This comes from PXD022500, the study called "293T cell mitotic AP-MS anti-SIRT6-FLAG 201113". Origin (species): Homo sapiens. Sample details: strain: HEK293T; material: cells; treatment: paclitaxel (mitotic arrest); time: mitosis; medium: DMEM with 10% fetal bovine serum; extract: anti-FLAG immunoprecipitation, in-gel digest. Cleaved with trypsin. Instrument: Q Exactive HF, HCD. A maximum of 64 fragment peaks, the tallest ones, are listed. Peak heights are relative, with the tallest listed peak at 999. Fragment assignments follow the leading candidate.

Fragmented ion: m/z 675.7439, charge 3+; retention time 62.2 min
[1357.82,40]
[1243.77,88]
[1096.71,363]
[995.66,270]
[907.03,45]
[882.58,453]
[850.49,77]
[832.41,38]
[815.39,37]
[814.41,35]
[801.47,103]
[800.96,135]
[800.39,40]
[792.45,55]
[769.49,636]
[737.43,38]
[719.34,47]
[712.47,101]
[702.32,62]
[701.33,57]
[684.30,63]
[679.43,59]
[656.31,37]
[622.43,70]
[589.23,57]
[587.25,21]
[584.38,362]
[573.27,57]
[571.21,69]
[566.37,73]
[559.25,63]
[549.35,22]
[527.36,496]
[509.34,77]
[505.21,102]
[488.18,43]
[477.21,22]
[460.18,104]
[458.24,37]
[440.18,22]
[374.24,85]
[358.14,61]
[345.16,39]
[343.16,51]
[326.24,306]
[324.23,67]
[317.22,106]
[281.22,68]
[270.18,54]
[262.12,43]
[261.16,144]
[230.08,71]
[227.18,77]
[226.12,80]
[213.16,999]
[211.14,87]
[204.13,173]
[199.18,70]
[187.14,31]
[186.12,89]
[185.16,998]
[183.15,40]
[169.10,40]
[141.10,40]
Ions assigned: y1 +K(cam) at 204.13; y2 +G at 261.16; y3 +L at 374.24; y5 +PL at 584.38; y6 +K at 712.47; y7 +G at 769.49; y8 +L at 882.58; y9 +L at 995.66; y10 +T at 1096.71; y11 +F at 1243.77; y12 +N at 1357.82; y15++ +GAD at 800.96; y16++ +V at 850.49; y17++ +L at 907.03; b2 +VL at 213.16; b3 +L at 326.24; y1-H2O at 186.12; y15-NH3++ at 792.45; a2 at 185.16; internal-PL-CO at 183.15; internal-LL-CO at 199.18; internal-PL at 211.14; internal-LL at 227.18; internal-DN at 230.08; internal-NF at 262.12; internal-LVG at 270.18; internal-PLL at 324.23; internal-VGAD at 343.16; internal-GADN at 358.14
Top hit: VLLVGADNFTLLGKPLLGK(cam)
Estimated confidence: moderate
Could also be: VLLVGADNFTLLGK(cam)PLLGK - very weak